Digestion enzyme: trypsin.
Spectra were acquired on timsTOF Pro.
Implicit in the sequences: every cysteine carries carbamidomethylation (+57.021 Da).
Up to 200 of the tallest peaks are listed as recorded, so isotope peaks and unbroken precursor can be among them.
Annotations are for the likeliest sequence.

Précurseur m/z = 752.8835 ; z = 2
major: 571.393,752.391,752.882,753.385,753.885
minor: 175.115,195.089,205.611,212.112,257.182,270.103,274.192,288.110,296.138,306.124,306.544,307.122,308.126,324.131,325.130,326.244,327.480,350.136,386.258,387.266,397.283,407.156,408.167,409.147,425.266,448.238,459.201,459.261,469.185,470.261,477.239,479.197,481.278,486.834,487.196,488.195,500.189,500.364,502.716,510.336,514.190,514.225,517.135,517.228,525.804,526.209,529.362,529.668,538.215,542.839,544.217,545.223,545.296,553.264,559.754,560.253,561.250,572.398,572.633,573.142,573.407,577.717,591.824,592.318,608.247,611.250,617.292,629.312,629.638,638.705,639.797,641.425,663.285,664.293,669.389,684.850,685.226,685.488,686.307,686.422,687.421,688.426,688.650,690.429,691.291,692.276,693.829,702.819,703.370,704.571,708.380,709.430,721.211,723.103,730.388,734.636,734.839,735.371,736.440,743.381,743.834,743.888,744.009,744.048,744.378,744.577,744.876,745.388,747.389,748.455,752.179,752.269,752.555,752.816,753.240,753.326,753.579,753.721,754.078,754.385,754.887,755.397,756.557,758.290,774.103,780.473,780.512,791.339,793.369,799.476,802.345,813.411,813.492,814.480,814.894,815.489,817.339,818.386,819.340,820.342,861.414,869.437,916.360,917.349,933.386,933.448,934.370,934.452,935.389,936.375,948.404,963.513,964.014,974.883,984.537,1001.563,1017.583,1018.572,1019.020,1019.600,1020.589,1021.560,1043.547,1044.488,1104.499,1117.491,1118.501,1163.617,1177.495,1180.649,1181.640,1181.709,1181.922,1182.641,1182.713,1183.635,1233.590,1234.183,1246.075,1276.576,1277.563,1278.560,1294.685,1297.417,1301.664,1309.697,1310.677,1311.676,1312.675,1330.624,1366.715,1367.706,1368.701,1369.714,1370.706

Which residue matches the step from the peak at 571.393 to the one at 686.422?
The gap equals 115.029 and corresponds to asparagine (N) with deamidation, which has a residue mass of 115.027.

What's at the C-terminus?
It is arginine (R).

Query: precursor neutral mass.
Mass (neutral) 1503.752 Da, computed as (m/z − 1.00728) × 2.

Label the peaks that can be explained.
274.192	y2
387.266	y3
500.364	y4
571.393	y5
686.422	y6
814.480	y7
481.278	y8 2+
1018.572	y9
1181.640	y10
1310.677	y11
1367.706	y12
195.089	b2
324.131	b3
487.196	b4
544.217	b5
691.291	b6
819.340	b7
934.370	b8
1118.501	b10
559.754	b10 2+
1330.624	b12
669.389	y6-NH3
1001.563	y9-NH3
306.124	b3-H2O
469.185	b4-H2O
526.209	b5-H2O
916.360	b8-H2O
917.349	b8-NH3
296.138	a3
459.201	a4
743.888	precursor-H2O 2+
744.378	precursor-NH3 2+
752.882	precursor 2+
326.244	LIV internal
350.136	GEY internal
397.283	ALIV internal
407.156	GEYG internal
488.195	b4 iso1
545.223	b5 iso1
572.398	y5 iso1
687.421	y6 iso1
744.876	precursor-NH3 2+ iso1
753.385	precursor 2+ iso1
753.885	precursor 2+ iso2
754.385	precursor 2+ iso3
815.489	y7 iso1
820.342	b7 iso1
1182.641	y10 iso1
1183.635	y10 iso2
1311.676	y11 iso1
1312.675	y11 iso2
1368.701	y12 iso1
1369.714	y12 iso2
1370.706	y12 iso3

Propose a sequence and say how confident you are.
HGEYGFQN[Deamidated]ALIVR
Confidence: 99%